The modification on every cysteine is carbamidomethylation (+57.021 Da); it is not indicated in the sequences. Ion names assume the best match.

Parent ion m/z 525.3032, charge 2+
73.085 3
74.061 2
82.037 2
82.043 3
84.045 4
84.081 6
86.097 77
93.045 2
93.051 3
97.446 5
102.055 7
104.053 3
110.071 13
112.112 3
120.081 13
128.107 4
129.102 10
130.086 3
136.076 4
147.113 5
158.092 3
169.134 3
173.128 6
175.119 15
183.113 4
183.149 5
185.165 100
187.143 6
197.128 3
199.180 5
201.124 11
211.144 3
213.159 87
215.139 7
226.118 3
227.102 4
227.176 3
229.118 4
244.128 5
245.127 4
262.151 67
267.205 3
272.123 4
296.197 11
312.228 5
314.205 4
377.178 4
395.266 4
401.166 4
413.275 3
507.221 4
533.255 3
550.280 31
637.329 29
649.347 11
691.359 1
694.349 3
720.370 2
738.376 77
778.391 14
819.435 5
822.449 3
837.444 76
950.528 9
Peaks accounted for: 175.119 (y1 +R) | 262.151 (y2 +S) | 377.178 (y3 +D) | 637.329 (y5 +LF) | 738.376 (y6 +T) | 837.444 (y7 +V) | 950.528 (y8 +L) | 213.159 (b2 +VL) | 312.228 (b3 +V) | 413.275 (b4 +T) | 158.092 (y1-NH3) | 245.127 (y2-NH3) | 507.221 (y4-NH3) | 720.370 (y6-H2O) | 819.435 (y7-H2O) | 395.266 (b4-H2O) | 185.165 (a2) | 173.128 (internal-VT-CO) | 183.113 (internal-VT-H2O) | 187.143 (internal-TL-CO) | 197.128 (internal-TL-H2O) | 201.124 (internal-VT) | 215.139 (internal-TL) | 296.197 (internal-LVT-H2O) | 314.205 (internal-LVT) | 74.061 (immonium T) | 86.097 (immonium L/I) | 120.081 (immonium F)
Leading candidate: VLVTLFDSR - 99%
Mods: none
Molecular formula: C48H80N12O14
Calculated monoisotopic mass: 1048.5917 Da
Error: +0.1 ppm
Share of listed intensity explained: 77%
Bonds covered: 7 of 8
Source protein: Neurofibromin (Nf1, Q04690)
Position in protein: 1244-1252
Taxon: Mus musculus
Order taken from the database: L5-F6

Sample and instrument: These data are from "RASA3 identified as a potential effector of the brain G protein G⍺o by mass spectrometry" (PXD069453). Sample species: Mus musculus. Sample conditions: material: whole brain lysate immunoprecipitate; treatment: anti-Gαo IP, GDP; dose: 100 µM nucleotide; extract: gel plug in-gel tryptic digest. The proteins were cleaved with trypsin. Note that the data were acquired on Q Exactive Plus with HCD fragmentation.